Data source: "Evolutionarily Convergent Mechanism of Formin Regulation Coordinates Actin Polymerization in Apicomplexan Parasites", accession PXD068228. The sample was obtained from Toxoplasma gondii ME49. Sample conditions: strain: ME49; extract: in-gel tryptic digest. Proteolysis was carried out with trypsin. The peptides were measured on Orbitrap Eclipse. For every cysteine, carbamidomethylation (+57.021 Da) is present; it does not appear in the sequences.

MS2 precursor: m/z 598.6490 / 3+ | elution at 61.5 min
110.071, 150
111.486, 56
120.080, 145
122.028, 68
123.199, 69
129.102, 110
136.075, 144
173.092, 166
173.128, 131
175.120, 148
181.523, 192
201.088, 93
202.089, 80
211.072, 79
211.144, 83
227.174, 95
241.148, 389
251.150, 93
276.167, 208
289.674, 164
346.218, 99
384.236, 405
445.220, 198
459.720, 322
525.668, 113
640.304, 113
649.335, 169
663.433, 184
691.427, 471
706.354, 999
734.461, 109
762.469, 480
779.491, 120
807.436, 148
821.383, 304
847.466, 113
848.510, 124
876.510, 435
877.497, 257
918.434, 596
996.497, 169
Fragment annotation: y1 at 175.120, y2 at 276.167, y5 at 649.335, y6 at 706.354, y7 at 821.383, y8 at 918.434, y8++ at 459.720, b3 at 384.236, b4++ at 241.148, b5++ at 289.674, b6 at 691.427, b6++ at 346.218, b7 at 762.469, b8 at 876.510, a6 at 663.433, a8 at 848.510, int. LP at 211.144, imm F at 120.080
Shortlist: {"NRLPPLANPDGPFETR": 0.99}
Modifications: none; Formula: C79H124N24O24; Precursor error: +1.7 ppm; Cleavages seen: 11 of 15; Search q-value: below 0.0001; Protein match: Uncharacterized protein (TGME49_286600, S8FBH9); Order not shown by the fragments: N1-L3, P12-E14